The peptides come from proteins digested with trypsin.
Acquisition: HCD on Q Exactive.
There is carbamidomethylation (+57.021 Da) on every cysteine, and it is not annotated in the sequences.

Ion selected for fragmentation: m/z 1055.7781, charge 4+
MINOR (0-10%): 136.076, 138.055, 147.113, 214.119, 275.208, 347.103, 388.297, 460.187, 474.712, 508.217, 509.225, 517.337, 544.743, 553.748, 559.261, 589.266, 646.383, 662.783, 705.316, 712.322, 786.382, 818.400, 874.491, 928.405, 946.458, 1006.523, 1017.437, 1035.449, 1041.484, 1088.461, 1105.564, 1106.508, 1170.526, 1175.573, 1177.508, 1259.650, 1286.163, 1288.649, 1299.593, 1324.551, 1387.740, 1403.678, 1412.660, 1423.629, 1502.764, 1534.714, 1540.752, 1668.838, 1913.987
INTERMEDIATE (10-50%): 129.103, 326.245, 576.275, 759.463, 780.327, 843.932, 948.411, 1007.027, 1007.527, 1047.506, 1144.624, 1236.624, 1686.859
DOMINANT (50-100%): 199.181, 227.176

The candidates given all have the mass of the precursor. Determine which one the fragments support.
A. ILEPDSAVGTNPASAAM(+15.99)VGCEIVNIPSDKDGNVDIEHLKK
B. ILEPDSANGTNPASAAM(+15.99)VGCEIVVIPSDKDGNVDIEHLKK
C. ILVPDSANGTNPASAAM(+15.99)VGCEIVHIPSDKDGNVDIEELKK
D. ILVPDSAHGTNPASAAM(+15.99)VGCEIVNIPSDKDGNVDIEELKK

(D)
Ion types: b and y; matched: 5 for A, 5 for B, 16 for C and 21 for D.

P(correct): 99%
Explained peaks: y1 = 147.113; y2 = 275.208; y3 = 388.297; y4 = 517.337; y5 = 646.383; y6 = 759.463; y7 = 874.491; y10 = 1144.624; y11 = 1259.650; y12 = 1387.740; y15 = 1686.859; y15²⁺ = 843.932; y17 = 1913.987; y18²⁺ = 1007.027; y22²⁺ = 1236.624; y23²⁺ = 1286.163; y33³⁺ = 1175.573; b2 = 227.176; b3 = 326.245; b11 = 1105.564; b16 = 1502.764; y1-H2O = 129.103; y15-H2O = 1668.838; a2 = 199.181; int VN = 214.119; int GCE = 347.103; int GCEI = 460.187; int PDSAH = 508.217; y18²⁺+i = 1007.527